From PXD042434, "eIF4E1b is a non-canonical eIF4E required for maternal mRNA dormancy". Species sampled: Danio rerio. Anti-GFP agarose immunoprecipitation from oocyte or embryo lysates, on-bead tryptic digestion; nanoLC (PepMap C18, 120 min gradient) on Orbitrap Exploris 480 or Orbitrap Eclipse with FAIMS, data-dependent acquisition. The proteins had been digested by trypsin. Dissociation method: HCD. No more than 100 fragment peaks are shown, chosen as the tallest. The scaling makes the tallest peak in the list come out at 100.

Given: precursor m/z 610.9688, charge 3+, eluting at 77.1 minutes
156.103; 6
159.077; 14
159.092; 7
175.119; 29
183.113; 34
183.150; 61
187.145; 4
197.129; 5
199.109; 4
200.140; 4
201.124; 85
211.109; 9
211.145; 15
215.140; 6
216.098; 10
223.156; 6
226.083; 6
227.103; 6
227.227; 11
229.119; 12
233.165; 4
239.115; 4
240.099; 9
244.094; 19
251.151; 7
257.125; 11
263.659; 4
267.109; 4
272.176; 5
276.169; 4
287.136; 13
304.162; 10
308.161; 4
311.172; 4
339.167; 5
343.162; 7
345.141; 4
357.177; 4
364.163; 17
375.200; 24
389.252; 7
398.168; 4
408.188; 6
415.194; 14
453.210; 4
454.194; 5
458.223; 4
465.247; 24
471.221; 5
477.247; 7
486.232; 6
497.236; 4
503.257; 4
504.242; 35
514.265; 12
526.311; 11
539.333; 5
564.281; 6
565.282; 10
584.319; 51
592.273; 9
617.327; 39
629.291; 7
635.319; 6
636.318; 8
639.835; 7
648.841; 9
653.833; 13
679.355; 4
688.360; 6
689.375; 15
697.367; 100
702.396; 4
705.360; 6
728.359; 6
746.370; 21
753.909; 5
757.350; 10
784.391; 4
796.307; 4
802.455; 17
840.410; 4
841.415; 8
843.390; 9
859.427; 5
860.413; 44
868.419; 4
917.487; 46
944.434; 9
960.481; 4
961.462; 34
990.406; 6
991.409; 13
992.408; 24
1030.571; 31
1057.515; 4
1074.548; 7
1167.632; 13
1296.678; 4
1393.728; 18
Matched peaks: b2 = 159.08, y1 = 175.12, b3 = 287.14, y2 = 304.16, int QVD = 343.16, int TNE = 345.14, int DQL = 357.18, y3 = 375.20, b4-NH3 = 398.17, b4 = 415.19, int DQLT = 458.22, int QQVD = 471.22, y4-H2O = 486.23, b5-NH3 = 497.24, y4 = 504.24, b5 = 514.27, y5 = 617.33, b6 = 629.29, y6-H2O = 728.36, y6 = 746.37, b7 = 757.35, y7-NH3 = 843.39, y7 = 860.41, y8-NH3 = 944.43, y8 = 961.46, y9-NH3 = 1057.52, y9 = 1074.55
Candidate: SAQQVDQLTNELQ[Deamidated]AER
Confidence: almost certain
Chemical formula: C74H123N23O31; Error: +4.9 ppm; Backbone bonds with an ion: 14 of 15; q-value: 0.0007; Organism: Danio rerio; Precursor neutral mass: 1829.885 Da